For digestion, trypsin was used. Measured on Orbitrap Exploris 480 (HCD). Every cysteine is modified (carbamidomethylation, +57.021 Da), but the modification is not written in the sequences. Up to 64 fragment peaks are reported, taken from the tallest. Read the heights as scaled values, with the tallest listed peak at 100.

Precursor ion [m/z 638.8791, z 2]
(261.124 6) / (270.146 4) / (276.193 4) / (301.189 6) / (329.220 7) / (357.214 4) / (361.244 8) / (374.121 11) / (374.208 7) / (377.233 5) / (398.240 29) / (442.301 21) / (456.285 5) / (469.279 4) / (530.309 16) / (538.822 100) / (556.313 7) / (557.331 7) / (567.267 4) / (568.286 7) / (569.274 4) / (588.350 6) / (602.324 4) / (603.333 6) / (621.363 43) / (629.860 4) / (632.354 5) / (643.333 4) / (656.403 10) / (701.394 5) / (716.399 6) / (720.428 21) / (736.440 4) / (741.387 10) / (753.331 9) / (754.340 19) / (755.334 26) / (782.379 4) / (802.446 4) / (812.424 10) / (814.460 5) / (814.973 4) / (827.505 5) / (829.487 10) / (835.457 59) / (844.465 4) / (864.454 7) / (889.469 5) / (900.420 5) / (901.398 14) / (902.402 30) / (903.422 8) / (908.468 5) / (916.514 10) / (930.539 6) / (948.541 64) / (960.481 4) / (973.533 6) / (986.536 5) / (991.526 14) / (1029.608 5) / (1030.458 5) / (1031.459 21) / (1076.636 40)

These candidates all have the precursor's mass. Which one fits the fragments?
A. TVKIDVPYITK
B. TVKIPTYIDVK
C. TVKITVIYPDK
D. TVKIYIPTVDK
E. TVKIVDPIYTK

A.

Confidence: very strong, 99%
Fragment annotation: 361.244 y3; 621.363 y5; 720.428 y6; 835.457 y7; 948.541 y8; 1076.636 y9; 538.822 y9++; 588.350 y10++; 329.220 b3; 442.301 b4; 557.331 b5; 656.403 b6; 377.233 b7++; 916.514 b8; 1029.608 b9; 930.539 y8-H2O; 530.309 y9-NH3++; 261.124 int(PY); 357.214 int(KID); 374.208 int(PYI); 456.285 int(VKID)
Likely co-fragmented peptide: EFTKPIAGFIAGQSAPPGK (3+), giving 301.189 y3; 398.240 y4; 469.279 y5; 556.313 y6; 716.399 b6; 741.387 y8; 812.424 y9; 991.526 b9